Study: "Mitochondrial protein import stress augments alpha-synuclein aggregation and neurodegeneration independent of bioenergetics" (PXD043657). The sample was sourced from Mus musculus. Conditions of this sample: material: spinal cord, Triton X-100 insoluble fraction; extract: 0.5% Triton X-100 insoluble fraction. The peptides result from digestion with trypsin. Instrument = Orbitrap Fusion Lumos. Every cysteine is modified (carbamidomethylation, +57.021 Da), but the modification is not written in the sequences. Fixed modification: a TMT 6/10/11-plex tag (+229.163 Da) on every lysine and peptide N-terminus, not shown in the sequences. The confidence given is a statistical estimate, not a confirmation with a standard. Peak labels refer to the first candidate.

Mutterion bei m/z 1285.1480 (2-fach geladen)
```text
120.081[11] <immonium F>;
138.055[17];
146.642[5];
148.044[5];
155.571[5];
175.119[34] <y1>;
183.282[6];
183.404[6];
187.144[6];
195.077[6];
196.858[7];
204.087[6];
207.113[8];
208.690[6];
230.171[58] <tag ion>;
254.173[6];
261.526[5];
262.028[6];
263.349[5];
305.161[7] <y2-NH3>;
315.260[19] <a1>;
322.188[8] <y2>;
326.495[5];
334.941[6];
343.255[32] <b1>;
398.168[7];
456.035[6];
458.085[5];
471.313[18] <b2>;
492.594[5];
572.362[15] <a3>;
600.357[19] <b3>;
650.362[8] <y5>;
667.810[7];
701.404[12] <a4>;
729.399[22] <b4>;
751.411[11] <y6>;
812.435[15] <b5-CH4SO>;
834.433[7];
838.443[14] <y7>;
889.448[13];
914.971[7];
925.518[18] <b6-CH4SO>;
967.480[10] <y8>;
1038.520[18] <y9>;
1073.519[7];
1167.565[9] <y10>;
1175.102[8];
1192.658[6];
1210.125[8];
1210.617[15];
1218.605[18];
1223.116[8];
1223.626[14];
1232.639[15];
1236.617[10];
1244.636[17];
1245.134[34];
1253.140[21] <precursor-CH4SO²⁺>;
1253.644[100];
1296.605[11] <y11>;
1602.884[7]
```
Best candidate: LQEEM(ox)LQREEAESTLQSFR
Conf.: confident
Other contenders: none
Modifications: oxidation on M5; Monoisotopic mass: 2568.2693 Da; Bonds covered: 13 of 18; From protein: Vimentin (Vim, P20152); Position in protein: 189-207; Order not shown by the fragments: M5-R8, L15-S17